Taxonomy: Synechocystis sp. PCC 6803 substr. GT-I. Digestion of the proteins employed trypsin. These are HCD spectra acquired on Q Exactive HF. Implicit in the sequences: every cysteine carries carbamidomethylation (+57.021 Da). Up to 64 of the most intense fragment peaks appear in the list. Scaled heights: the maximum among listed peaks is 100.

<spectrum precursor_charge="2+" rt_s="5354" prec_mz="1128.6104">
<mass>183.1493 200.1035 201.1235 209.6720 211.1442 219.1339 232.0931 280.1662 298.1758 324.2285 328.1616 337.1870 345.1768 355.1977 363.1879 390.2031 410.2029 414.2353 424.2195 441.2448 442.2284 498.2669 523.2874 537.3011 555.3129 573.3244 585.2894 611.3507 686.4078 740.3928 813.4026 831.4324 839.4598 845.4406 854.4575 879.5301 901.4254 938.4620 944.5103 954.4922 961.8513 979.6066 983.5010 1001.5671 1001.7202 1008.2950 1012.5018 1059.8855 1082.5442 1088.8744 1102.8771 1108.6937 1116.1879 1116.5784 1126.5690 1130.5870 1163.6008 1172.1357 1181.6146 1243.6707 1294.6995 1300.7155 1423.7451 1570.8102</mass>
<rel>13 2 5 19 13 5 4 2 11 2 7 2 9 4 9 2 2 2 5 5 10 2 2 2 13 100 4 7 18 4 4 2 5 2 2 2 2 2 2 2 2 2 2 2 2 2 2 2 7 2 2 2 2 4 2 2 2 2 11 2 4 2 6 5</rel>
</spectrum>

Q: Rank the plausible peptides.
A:
1) AQQLGLEVDQVLEFLPLSGSL (confidence 0.99)

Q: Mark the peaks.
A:
| m/z | ion |
|---|---|
| 183.1493 | int LP-CO |
| 200.1035 | b2 |
| 201.1235 | y2-H2O |
| 211.1442 | int LP |
| 219.1339 | y2 |
| 232.0931 | int SGS |
| 280.1662 | int PLS-H2O |
| 298.1758 | int PLS |
| 324.2285 | int LPL |
| 328.1616 | b3 |
| 345.1768 | y4-H2O |
| 355.1977 | int PLSG |
| 363.1879 | y4 |
| 390.2031 | int LEF |
| 424.2195 | b4-NH3 |
| 441.2448 | b4 |
| 442.2284 | int VDQV |
| 498.2669 | b5 |
| 555.3129 | y6-H2O |
| 573.3244 | y6 |
| 611.3507 | b6 |
| 686.4078 | y7 |
| 740.3928 | b7 |
| 839.4598 | b8 |
| 944.5103 | y9-H2O |
| 954.4922 | b9 |
| 1082.5442 | b10 |
| 1163.6008 | b11-H2O |
| 1181.6146 | b11 |
| 1294.6995 | b12 |
| 1423.7451 | b13 |
| 1570.8102 | b14 |

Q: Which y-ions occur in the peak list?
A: y2, y4, y6 and y7.

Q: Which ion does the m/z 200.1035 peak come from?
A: That's b2 at m/z 200.1035, in other words the first 2 residues (AQ), charge 1+.

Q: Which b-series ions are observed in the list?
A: b2, b3, b4, b5, b6, b7, b8, b9, b10, b11, b12, b13 and b14.